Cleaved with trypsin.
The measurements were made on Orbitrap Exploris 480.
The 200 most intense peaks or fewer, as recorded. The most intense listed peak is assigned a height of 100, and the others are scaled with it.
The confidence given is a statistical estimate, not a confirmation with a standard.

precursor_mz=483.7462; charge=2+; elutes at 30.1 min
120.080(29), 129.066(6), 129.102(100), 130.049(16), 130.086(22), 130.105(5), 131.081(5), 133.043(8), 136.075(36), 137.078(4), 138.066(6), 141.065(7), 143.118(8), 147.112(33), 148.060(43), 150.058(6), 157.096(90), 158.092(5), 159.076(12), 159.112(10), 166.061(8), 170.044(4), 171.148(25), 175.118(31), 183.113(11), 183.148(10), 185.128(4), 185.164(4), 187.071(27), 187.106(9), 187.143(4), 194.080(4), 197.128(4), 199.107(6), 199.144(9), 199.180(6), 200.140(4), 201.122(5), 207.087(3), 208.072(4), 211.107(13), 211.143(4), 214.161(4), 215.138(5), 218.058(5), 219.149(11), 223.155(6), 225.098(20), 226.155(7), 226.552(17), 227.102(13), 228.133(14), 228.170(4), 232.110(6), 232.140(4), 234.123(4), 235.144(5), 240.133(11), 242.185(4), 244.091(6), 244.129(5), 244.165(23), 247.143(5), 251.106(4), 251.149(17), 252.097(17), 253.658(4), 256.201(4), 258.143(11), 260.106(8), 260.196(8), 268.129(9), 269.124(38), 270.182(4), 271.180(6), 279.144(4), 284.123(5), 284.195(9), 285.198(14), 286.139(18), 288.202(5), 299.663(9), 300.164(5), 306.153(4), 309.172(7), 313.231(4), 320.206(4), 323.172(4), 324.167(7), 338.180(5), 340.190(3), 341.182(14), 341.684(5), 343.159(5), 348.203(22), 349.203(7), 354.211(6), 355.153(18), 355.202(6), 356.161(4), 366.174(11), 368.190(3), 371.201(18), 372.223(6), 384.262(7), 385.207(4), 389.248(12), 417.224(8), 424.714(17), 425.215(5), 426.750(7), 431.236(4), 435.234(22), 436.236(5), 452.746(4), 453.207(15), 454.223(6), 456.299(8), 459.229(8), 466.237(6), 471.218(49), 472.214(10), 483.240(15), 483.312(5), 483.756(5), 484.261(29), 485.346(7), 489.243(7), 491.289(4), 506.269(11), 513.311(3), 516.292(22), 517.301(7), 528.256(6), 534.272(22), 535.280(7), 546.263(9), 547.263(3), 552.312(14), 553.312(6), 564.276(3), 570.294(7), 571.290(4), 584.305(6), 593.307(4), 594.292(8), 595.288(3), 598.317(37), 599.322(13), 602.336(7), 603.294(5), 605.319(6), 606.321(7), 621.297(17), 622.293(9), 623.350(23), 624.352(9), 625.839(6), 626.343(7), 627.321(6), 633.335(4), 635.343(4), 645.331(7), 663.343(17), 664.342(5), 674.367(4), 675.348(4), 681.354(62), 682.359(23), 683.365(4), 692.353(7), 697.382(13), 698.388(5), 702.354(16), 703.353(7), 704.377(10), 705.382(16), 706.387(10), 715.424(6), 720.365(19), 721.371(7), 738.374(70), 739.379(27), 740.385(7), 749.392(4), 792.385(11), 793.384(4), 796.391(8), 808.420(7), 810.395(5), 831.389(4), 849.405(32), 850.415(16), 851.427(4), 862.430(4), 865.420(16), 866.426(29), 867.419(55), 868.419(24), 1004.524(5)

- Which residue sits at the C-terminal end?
  Glutamate (E)

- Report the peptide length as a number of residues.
  The peptide has 9 residues.

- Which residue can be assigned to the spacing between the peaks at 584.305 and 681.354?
  The residue matching the gap of 97.049 is proline (P), residue mass 97.053.

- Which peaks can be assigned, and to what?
  m/z 148.06: y1 +E
m/z 471.22: y4 +HSV
m/z 584.31: y5 +L
m/z 681.35: y6 +P
m/z 341.18: y6^2
m/z 810.40: y7 +E
m/z 867.42: y8 +G
m/z 157.10: b2 +VG
m/z 286.14: b3 +E
m/z 633.34: b6 +PLH
m/z 720.37: b7 +S
m/z 130.05: y1-H2O
m/z 453.21: y4-H2O
m/z 663.34: y6-H2O
m/z 792.39: y7-H2O
m/z 849.41: y8-H2O
m/z 268.13: b3-H2O
m/z 702.35: b7-H2O
m/z 129.10: a2
m/z 258.14: a3
m/z 284.12: internal GEP
m/z 306.15: internal HSV-H2O
m/z 324.17: internal HSV
m/z 338.18: internal LHS
m/z 348.20: internal PLH
m/z 435.23: internal PLHS
m/z 130.11: a2 isotope
m/z 341.68: y6^2 isotope
m/z 349.20: internal PLH isotope
m/z 436.24: internal PLHS isotope
m/z 664.34: y6-H2O isotope
m/z 682.36: y6 isotope
m/z 683.37: y6 2nd isotope
m/z 703.35: b7-H2O isotope
m/z 721.37: b7 isotope
m/z 793.38: y7-H2O isotope
m/z 850.42: y8-H2O isotope
m/z 868.42: y8 isotope

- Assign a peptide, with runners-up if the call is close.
  1. VGEPLHSVE	0.99